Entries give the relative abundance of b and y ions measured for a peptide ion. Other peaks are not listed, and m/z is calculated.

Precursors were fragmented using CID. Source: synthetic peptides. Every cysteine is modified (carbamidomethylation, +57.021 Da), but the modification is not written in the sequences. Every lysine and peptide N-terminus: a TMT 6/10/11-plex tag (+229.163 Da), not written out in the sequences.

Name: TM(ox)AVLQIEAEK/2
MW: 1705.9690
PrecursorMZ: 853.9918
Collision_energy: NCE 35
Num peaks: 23
331.218 17 b1
376.276 88 y1
473.774 2 y6²⁺
478.253 16 b2
505.318 34 y2
530.316 3 y7²⁺
549.290 23 b3
576.355 100 y3
648.359 57 b4
688.886 3 y10²⁺
705.398 78 y4
761.443 48 b5
818.482 67 y5
889.501 46 b6
946.541 56 y6
1002.586 39 b7
1059.625 100 y7
1131.628 52 b8
1158.693 30 y8
1202.665 15 b9
1229.730 16 y9
1331.708 50 b10
1376.766 13 y10

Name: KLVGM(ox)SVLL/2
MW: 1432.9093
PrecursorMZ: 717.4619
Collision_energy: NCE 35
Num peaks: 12
245.186 1 y2
428.805 3 b4²⁺
502.322 7 b5²⁺
545.838 28 b6²⁺
595.373 100 b7²⁺
651.915 69 b8²⁺
700.512 4 b2
799.581 8 b3
856.602 2 b4
1003.637 1 b5
1090.669 1 b6
1189.738 2 b7

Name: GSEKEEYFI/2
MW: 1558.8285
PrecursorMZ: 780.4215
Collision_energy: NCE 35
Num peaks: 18
279.170 1 y2
287.192 2 b1
374.224 2 b2
430.766 7 b4²⁺
442.234 1 y3
495.287 3 b5²⁺
503.266 12 b3
559.808 83 b6²⁺
641.340 100 b7²⁺
700.319 2 y5
714.874 83 b8²⁺
860.524 2 b4
989.567 3 b5
1057.577 12 y6
1118.609 5 b6
1186.619 1 y7
1273.651 5 y8
1281.673 4 b7

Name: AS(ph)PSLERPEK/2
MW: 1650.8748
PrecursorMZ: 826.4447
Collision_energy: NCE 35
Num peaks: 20
301.207 5 b1
376.276 15 y1
468.206 15 b2
505.318 2 y2
525.763 1 b7²⁺
592.845 23 y8²⁺
602.371 31 y3
638.810 5 b9²⁺
652.290 1 b4
676.345 3 y9²⁺
758.472 34 y4
765.375 1 b5
887.515 14 y5
894.417 21 b6
1000.599 9 y6
1050.518 17 b7
1087.631 2 y7
1184.684 100 y8
1276.614 10 b9
1351.682 1 y9

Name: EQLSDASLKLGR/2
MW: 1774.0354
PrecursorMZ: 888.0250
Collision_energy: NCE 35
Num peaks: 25
345.224 1 y3
359.213 8 b1
487.271 28 b2
600.355 7 b3
644.893 2 y10²⁺
687.387 6 b4
702.482 8 y4
708.922 14 y11²⁺
715.916 4 b9²⁺
772.458 5 b10²⁺
800.969 15 b11²⁺
802.414 100 b5
815.566 3 y5
873.452 13 b6
902.598 6 y6
960.484 2 b7
973.636 92 y7
1073.568 4 b8
1088.662 6 y8
1175.695 15 y9
1288.779 13 y10
1416.837 7 y11
1430.826 5 b9
1543.910 1 b10
1600.931 7 b11

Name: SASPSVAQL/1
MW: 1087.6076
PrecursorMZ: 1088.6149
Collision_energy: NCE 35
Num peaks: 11
317.202 3 b1
388.239 11 b2
475.271 36 b3
572.324 1 b4
614.351 18 y6
659.356 31 b5
701.383 4 y7
758.425 75 b6
772.420 1 y8
829.462 78 b7
957.520 100 b8

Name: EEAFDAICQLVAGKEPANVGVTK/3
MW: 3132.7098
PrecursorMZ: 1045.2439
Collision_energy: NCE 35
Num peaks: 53
359.213 10 b1
376.276 26 y1
459.285 2 y7²⁺
477.323 21 y2
488.255 17 b2
507.811 5 y8²⁺
559.292 19 b3
572.332 43 y9²⁺
576.392 10 y3
633.413 33 y4
706.361 17 b4
732.482 24 y5
750.961 12 y10²⁺
779.472 45 y11²⁺
814.990 43 y12²⁺
821.388 100 b5
846.525 17 y6
864.525 24 y13²⁺
892.425 33 b6
917.562 12 y7
921.067 14 y14²⁺
985.096 14 y15²⁺
996.037 45 b14²⁺
1005.509 60 b7
1014.615 100 y8
1060.559 64 b15²⁺
1065.111 17 y16²⁺
1109.085 10 b16²⁺
1121.653 14 y17²⁺
1143.657 29 y9
1144.604 24 b17²⁺
1157.172 50 y18²⁺
1165.540 14 b8
1201.625 26 b18²⁺
1214.685 24 y19²⁺
1251.159 31 b19²⁺
1279.670 10 b20²⁺
1288.220 21 y20²⁺
1293.598 24 b9
1323.738 24 y21²⁺
1329.204 26 b21²⁺
1379.728 21 b22²⁺
1388.259 14 y22²⁺
1406.682 19 b10
1500.915 7 y10
1505.751 26 b11
1557.937 19 y11
1576.788 14 b12
1628.974 26 y12
1633.809 7 b13
1728.042 5 y13
1841.126 2 y14
1991.067 2 b14

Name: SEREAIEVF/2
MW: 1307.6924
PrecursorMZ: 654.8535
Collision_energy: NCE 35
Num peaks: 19
265.155 3 y2
317.202 3 b1
366.198 4 b4²⁺
401.716 5 b5²⁺
446.245 4 b2
458.258 6 b6²⁺
507.281 3 y4
522.780 100 b7²⁺
572.314 60 b8²⁺
578.318 1 y5
602.346 4 b3
707.361 29 y6
731.389 1 b4
802.426 6 b5
863.462 4 y7
915.510 5 b6
992.505 1 y8
1044.552 12 b7
1143.621 3 b8

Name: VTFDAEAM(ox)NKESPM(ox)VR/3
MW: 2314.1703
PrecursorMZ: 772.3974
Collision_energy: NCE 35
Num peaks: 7
692.382 100 b4
712.365 33 y10²⁺
812.405 67 y12²⁺
855.942 67 b11²⁺
892.461 33 b6
899.458 33 b12²⁺
993.977 33 y15²⁺